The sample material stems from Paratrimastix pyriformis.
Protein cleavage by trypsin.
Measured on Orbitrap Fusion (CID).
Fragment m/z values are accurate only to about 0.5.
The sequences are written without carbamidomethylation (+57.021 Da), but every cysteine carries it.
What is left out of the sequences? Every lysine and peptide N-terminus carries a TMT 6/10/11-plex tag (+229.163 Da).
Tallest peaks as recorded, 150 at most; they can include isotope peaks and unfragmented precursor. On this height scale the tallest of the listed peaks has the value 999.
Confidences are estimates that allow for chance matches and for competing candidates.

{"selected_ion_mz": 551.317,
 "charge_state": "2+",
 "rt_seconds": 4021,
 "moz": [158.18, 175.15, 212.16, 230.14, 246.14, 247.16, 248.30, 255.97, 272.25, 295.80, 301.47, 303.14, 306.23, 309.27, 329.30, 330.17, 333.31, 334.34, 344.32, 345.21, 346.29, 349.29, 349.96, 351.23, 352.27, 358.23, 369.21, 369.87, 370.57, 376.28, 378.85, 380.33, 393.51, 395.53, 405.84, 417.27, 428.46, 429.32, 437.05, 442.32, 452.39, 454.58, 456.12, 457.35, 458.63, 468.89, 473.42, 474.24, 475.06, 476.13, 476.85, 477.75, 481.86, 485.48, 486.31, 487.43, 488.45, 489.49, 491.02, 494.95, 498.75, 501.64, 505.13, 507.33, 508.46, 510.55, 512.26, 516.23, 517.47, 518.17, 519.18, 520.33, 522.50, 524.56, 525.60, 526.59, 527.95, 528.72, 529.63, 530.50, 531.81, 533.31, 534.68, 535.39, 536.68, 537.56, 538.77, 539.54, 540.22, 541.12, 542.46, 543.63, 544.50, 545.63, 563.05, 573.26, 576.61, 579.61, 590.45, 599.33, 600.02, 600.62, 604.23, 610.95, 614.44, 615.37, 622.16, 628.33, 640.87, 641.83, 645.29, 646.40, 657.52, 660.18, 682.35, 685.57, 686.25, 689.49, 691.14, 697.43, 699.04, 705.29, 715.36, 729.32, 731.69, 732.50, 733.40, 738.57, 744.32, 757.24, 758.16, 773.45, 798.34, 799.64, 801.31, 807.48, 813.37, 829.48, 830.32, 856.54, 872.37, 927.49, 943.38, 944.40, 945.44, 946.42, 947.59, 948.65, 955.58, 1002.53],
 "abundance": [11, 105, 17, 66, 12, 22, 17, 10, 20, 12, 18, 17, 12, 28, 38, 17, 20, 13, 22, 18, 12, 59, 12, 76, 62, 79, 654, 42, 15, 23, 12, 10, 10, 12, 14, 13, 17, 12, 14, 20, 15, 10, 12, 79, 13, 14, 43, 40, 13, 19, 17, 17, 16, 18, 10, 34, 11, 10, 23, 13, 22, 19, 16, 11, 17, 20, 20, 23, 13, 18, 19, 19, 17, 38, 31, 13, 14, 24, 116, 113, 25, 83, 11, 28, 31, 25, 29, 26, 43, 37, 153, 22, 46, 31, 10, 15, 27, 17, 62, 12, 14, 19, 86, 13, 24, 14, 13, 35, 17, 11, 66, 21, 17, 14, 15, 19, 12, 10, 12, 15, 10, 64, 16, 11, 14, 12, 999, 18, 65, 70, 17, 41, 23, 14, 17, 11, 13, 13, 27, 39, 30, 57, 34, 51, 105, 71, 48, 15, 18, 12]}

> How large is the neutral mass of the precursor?
1100.619 Da, which is the difference m/z − 1.00728 multiplied by 2.

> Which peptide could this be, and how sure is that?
{"QVFEPPR": 0.99}

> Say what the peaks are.
ion	m/z
y(1)+ +R	175.15
y(2)+ +P	272.25
y(3)+ +P	369.21
y(5)+ +FE	645.29
y(6)+ +V	744.32
b(1)+ +Q	358.23
b(2)+ +V	457.35
b(3)+ +F	604.23
b(4)+ +E	733.40
b(6)+ +PP	927.49
y(3)-H2O+	351.23
y(5)-NH3+	628.33
precursor-H2O++	542.46
y(5)+ iso1	646.40

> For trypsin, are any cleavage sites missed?
The peptide contains none.

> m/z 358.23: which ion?
The peak at m/z 358.23 is b(1)+: the first residue (Q), charge 1+.